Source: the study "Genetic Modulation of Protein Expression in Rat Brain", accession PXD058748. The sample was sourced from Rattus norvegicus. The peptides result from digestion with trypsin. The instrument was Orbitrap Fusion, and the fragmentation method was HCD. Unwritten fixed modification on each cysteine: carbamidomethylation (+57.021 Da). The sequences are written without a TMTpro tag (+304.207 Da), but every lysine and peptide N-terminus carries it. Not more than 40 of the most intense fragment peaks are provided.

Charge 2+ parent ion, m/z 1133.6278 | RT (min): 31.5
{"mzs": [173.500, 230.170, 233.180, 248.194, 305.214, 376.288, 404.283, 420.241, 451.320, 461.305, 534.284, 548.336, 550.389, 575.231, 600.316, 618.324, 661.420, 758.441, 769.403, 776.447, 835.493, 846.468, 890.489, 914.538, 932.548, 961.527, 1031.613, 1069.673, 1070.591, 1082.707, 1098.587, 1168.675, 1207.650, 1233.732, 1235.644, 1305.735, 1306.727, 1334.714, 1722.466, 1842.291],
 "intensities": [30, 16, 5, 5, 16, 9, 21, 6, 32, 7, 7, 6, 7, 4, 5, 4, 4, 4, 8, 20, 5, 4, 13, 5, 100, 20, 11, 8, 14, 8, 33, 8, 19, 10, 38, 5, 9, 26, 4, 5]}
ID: VGSLDNAHHVPGGGNVK, firm, 99%
PTMs: only the fixed ones
Monoisotopic mass: 2265.2475 Da
Precursor error: -2.8 ppm
Protein match: Microtubule-associated protein 2 (Map2, P15146)
Position in protein: 1774-1790
Organism: Rattus norvegicus
Measured neutral mass: 2265.241 Da
Ions assigned:
451.32 → y1
550.39 → y2
835.49 → y6
932.55 → y7
1031.61 → y8
1168.68 → y9
1305.74 → y10
404.28 → b1
461.31 → b2
548.34 → b3
661.42 → b4
776.45 → b5
890.49 → b6
961.53 → b7
1098.59 → b8
1235.64 → b9
618.32 → b9^2
1334.71 → b10
758.44 → b5-H2O
376.29 → a1
1070.59 → a8
1207.65 → a9
1306.73 → a10
305.21 → whole tag